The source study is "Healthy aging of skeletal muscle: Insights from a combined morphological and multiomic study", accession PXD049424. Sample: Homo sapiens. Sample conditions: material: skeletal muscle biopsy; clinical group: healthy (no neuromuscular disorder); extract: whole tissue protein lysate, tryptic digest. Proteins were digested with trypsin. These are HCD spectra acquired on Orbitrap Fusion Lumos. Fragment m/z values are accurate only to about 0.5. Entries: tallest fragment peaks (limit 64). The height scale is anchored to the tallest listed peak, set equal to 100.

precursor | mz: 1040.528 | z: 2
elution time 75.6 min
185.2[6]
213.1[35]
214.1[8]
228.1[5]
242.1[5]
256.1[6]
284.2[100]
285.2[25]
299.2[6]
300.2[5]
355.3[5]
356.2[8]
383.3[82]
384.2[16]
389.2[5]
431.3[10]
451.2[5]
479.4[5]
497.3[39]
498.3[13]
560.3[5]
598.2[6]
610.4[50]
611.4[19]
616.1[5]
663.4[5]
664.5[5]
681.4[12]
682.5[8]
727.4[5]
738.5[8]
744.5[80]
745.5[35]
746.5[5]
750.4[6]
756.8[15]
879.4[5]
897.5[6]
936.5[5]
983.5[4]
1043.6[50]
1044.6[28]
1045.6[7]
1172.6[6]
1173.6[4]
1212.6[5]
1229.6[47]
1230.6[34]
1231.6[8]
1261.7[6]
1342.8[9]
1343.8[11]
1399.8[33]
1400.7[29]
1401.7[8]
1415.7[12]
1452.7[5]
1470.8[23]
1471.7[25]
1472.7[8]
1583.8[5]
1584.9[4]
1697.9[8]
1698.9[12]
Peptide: [Formyl]-IAAVNLAGIGEPSDPSEHFK [probable]
Modified residues: formylation on the N-terminus
Backbone bonds with an ion: 13 of 19
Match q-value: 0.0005
Protein match: Myomesin-2 (MYOM2, P54296)
Position in protein: 785-804
Order not shown by the fragments: I1-A2, P12-D14, P15-S16, H18-K20
Marked peaks: a_2 at 185.2, b_2 at 213.1, a_3 at 256.1, b_3 at 284.2, a_4 at 355.3, b_4 at 383.3, b_4 M+1 at 384.2, y_3 at 431.3, b_5-H2O at 479.4, b_5 at 497.3, b_5 M+1 at 498.3, y_4 at 560.3, b_6 at 610.4, b_6 M+1 at 611.4, b_7-H2O at 663.4, b_7-NH3 at 664.5, b_7 at 681.4, y_6-NH3 at 727.4, b_8 at 738.5, y_6 at 744.5, y_6 M+1 at 745.5, y_9 at 1043.6, y_9 M+1 at 1044.6, y_10 at 1172.6, y_10 M+1 at 1173.6, y_11-NH3 at 1212.6, y_11 at 1229.6, y_11 M+1 at 1230.6, y_12 at 1342.8, y_13 at 1399.8, y_13 M+1 at 1400.7, b_15-H2O at 1415.7, y_14-H2O at 1452.7, y_14 at 1470.8, y_14 M+1 at 1471.7, y_15 at 1583.8, y_15 M+1 at 1584.9, y_16 at 1697.9